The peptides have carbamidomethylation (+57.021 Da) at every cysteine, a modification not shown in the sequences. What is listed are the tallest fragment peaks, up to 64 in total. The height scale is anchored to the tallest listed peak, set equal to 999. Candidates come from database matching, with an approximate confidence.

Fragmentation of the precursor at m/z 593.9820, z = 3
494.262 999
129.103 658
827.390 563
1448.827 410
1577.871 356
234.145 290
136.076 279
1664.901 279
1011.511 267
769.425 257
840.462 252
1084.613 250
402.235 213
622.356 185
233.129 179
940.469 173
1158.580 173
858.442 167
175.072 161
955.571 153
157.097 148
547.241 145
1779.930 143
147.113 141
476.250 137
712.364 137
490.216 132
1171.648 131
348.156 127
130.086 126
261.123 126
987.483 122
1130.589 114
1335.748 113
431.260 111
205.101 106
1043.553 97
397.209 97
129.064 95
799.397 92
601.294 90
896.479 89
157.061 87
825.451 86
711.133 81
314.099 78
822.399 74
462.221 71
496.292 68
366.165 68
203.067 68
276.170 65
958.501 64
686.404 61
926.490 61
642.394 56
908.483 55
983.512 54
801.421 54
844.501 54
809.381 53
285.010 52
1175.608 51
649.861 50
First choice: N[Deamidated]SELRPELAFKPYSK [very strong, 98%]
PTMs: deamidation on N1; Calculated monoisotopic mass: 1778.9203 Da; Bond coverage: 13 of 14; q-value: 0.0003; Stretches of unproven order: P6-E7
Matched peaks: 147.113 y1; 234.145 y2; 397.209 y3; 494.262 y4; 622.356 y5; 769.425 y6; 840.462 y7; 1335.748 y11; 1448.827 y12; 1577.871 y13; 1664.901 y14; 203.067 b2; 601.294 b5; 827.390 b7; 940.469 b8; 1011.511 b9; 1158.580 b10; 129.103 y1-H2O; 130.086 y1-NH3; 476.250 y4-H2O; 314.099 b3-H2O; 809.381 b7-H2O; 175.072 a2; 799.397 a7; 983.512 a9; 1130.589 a10; 1779.930 parent; 233.129 int. PY-CO; 261.123 int. PY; 276.170 int. FK; 348.156 int. PYS; 496.292 int. ELRP; 136.076 immonium Y

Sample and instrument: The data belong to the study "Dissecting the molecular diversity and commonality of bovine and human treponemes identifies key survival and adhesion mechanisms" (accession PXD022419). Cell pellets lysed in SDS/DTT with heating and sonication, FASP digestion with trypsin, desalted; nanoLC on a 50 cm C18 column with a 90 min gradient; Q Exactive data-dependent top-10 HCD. Recorded for this sample: organism: Treponema phagedenis; material: cell pellet. Protease: trypsin. MS used: Q Exactive.